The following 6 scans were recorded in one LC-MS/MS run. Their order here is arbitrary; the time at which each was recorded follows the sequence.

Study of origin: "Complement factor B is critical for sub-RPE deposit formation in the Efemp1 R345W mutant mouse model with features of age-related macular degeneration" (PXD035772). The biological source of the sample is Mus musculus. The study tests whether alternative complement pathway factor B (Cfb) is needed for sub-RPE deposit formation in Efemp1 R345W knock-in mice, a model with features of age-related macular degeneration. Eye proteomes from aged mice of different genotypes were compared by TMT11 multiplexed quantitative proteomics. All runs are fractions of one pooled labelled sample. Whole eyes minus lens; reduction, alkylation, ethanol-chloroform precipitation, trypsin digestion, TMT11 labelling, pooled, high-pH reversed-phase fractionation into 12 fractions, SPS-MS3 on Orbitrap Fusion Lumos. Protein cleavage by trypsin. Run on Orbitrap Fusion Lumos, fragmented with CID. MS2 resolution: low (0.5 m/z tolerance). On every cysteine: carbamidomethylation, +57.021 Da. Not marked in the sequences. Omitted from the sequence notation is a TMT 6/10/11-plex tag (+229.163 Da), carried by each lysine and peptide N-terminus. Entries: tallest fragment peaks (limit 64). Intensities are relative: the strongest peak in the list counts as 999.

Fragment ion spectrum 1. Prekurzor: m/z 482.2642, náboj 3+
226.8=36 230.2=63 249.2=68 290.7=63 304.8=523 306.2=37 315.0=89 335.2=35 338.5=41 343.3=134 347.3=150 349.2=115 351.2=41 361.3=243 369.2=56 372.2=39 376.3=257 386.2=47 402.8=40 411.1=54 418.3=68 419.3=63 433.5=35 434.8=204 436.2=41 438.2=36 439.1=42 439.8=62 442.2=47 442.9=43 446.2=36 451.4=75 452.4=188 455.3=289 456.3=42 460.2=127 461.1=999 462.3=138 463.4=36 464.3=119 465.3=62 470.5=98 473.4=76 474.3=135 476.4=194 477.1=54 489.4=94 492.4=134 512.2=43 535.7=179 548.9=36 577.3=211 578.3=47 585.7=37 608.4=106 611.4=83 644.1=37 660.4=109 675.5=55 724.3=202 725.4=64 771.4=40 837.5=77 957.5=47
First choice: LHQLM(ox)DLSSR
Estimated probability: 0.99
Fragment matches: 349.2: y3 +SSR, 577.3: y5 +DL, 724.3: y6 +M(ox), 837.5: y7 +L, 343.3: b1 +L, 608.4: b3 +HQ, 304.8: b3²⁺, 361.3: b4²⁺ +L, 434.8: b5²⁺ +M(ox), 492.4: b6²⁺ +D, 548.9: b7²⁺ +L, 474.3: y8-H2O²⁺, 452.4: a2, 476.4: precursor-H2O³⁺, 578.3: y5 isotope, 725.4: y6 isotope
Elution time: 80.5 minutes

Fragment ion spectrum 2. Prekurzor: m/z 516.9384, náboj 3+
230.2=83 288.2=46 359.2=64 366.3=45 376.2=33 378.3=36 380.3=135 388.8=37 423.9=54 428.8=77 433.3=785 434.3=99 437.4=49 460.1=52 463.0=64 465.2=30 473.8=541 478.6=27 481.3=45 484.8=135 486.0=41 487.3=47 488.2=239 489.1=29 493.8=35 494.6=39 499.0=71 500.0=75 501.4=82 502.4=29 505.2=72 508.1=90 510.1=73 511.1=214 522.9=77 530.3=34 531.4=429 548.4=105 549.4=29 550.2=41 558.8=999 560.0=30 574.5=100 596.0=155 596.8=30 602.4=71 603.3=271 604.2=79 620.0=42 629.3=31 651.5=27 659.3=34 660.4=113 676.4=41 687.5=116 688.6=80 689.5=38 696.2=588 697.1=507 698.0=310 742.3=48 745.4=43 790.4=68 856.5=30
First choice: EEDRNQDGK
Estimated probability: 0.99
Fragment matches: 376.2: y1 +K, 433.3: y2 +G, 548.4: y3 +D, 676.4: y4 +Q, 790.4: y5 +N, 473.8: y6²⁺ +R, 531.4: y7²⁺ +D, 596.0: y8²⁺ +E, 488.2: b2 +EE, 603.3: b3 +D, 380.3: b4²⁺ +R, 501.4: b6²⁺ +NQ, 558.8: b7²⁺ +D, 511.1: precursor-H2O³⁺, 434.3: y2 isotope, 489.1: b2 isotope, 549.4: y3 isotope, 604.2: b3 isotope
Elution time: 11.1 minutes

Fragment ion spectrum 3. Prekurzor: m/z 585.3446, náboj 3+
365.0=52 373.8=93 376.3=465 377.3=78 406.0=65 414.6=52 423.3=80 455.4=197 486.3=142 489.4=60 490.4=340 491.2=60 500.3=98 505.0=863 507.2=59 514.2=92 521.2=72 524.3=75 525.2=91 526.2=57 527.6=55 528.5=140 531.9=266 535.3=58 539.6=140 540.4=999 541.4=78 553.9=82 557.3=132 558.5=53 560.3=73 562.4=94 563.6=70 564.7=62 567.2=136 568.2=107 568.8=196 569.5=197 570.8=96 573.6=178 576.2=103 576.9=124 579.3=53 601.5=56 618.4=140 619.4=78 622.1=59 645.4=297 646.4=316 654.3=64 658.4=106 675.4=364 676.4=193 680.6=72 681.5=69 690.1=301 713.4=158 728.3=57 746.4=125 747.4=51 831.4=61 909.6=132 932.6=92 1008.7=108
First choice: EVSPAPVVAGQNK
Estimated probability: 0.99
Fragment matches: 376.3: y1 +K, 490.4: y2 +N, 618.4: y3 +Q, 675.4: y4 +G, 746.4: y5 +A, 373.8: y5²⁺, 423.3: y6²⁺ +V, 521.2: y8²⁺ +PV, 713.4: b5, 909.6: b7 +PV, 455.4: b7²⁺, 1008.7: b8 +V, 505.0: b8²⁺, 540.4: b9²⁺ +A, 568.8: b10²⁺ +G, 690.1: b12²⁺ +QN, 658.4: y4-NH3, 377.3: y1 isotope, 491.2: y2 isotope, 676.4: y4 isotope, 747.4: y5 isotope
Elution time: 88.2 minutes

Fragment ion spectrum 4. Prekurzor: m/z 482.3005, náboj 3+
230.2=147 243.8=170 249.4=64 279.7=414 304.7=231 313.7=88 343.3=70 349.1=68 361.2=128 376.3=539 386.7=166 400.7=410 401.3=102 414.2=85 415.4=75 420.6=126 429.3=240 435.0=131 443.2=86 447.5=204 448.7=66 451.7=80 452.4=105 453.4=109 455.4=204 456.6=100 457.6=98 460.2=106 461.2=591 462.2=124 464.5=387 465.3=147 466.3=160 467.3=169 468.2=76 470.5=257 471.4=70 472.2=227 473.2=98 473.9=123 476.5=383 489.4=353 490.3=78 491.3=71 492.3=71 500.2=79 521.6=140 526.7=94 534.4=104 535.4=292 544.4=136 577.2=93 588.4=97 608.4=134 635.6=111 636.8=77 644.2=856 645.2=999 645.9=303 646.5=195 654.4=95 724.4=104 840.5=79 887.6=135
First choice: GRDIEGVIK
Estimated probability: 0.99
Fragment matches: 376.3: y1 +K, 489.4: y2 +I, 588.4: y3 +V, 645.2: y4 +G, 887.6: y6 +IE, 443.2: b2 +GR, 279.7: b3²⁺ +D, 400.7: b5²⁺ +IE, 429.3: b6²⁺ +G, 535.4: b8²⁺ +VI, 840.5: b6-NH3, 476.5: precursor-H2O³⁺, 490.3: y2 isotope
Elution time: 79.2 minutes

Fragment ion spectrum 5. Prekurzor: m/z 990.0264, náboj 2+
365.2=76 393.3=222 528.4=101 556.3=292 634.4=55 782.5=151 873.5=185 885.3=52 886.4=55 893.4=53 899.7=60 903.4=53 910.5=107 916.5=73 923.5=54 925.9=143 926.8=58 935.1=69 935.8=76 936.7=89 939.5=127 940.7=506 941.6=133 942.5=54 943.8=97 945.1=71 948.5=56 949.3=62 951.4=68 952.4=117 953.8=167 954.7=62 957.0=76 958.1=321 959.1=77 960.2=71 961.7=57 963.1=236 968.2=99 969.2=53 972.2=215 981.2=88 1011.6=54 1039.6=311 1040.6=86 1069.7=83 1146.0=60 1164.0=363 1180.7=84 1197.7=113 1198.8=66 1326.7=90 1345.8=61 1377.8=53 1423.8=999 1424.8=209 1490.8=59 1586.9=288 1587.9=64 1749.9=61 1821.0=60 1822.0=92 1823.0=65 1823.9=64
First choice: YYPEQEPQLLSGIGR
Estimated probability: 0.99
Fragment matches: 940.7: y9, 1069.7: y10 +E, 1197.7: y11 +Q, 1326.7: y12 +E, 1423.8: y13 +P, 1586.9: y14 +Y, 393.3: b1 +Y, 556.3: b2 +Y, 782.5: b4 +PE, 910.5: b5 +Q, 1039.6: b6 +E, 1377.8: b9 +PQL, 1490.8: b10 +L, 923.5: y9-NH3, 1180.7: y11-NH3, 893.4: b5-NH3, 365.2: a1, 528.4: a2, 1011.6: a6, 981.2: precursor-H2O²⁺, 941.6: y9 isotope, 1040.6: b6 isotope, 1198.8: y11 isotope, 1424.8: y13 isotope, 1587.9: y14 isotope
Elution time: 161.4 minutes

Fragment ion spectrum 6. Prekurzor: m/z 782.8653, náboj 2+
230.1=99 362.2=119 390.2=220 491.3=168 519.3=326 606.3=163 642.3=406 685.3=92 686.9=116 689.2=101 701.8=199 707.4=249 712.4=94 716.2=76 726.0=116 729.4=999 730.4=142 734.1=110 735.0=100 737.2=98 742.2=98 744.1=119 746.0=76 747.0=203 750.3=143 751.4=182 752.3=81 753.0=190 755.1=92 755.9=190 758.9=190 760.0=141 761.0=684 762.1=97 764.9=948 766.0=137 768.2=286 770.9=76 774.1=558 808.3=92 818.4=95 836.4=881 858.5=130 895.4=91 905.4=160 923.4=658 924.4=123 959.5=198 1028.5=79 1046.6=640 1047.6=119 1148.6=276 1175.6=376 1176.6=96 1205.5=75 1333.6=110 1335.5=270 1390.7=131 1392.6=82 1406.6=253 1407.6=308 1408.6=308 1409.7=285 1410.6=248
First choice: CESTESPQGQGR
Estimated probability: 0.99
Fragment matches: 642.3: y6, 729.4: y7 +S, 858.5: y8 +E, 959.5: y9 +T, 1046.6: y10 +S, 1175.6: y11 +E, 390.2: b1 +C, 519.3: b2 +E, 606.3: b3 +S, 707.4: b4 +T, 836.4: b5 +E, 923.4: b6 +S, 1148.6: b8 +PQ, 1205.5: b9 +G, 1333.6: b10 +Q, 1390.7: b11 +G, 1028.5: y10-H2O, 818.4: b5-H2O, 905.4: b6-H2O, 362.2: a1, 491.3: a2, 895.4: a6, 774.1: precursor-H2O²⁺, 730.4: y7 isotope, 924.4: b6 isotope, 1047.6: y10 isotope, 1176.6: y11 isotope
Elution time: 11.6 minutes